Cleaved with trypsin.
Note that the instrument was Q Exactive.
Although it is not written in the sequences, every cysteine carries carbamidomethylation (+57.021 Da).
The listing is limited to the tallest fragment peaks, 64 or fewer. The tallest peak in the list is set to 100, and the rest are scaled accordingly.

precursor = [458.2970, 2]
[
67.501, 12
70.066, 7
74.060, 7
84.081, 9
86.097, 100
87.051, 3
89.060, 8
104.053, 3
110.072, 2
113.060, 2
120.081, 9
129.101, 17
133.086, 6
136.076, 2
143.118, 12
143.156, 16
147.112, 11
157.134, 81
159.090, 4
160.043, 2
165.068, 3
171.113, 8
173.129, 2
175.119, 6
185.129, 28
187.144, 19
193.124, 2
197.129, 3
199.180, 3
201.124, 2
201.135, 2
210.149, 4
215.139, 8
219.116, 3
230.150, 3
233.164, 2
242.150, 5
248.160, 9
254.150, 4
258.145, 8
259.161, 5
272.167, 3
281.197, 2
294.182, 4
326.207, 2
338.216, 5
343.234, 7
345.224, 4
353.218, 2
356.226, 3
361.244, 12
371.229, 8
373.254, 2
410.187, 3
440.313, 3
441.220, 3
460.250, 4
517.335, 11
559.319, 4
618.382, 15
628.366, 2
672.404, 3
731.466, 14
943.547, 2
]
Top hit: AILTGVLTK - 0.99
PTMs: none | Formula: C42H78N10O12 | Monoisotopic mass: 914.5801 Da | Bond coverage: 6 of 8 | Source protein: RRM domain-containing protein (LOC112282623, A0A2K1LBV4) | Position in protein: 509-517 | Neutral mass: 914.579 Da | Order taken from the database: A1-I2, G5-V6
Explained peaks:
147.112  y1
248.160  y2
361.244  y3
517.335  y5
618.382  y6
731.466  y7
185.129  b2
129.101  y1-H2O
230.150  y2-H2O
343.234  y3-H2O
157.134  a2
187.144  int. LT-CO
197.129  int. LT-H2O
215.139  int. LT
258.145  int. TGV
371.229  int. LTGV
74.060  imm T
84.081  imm K-NH3
86.097  imm L/I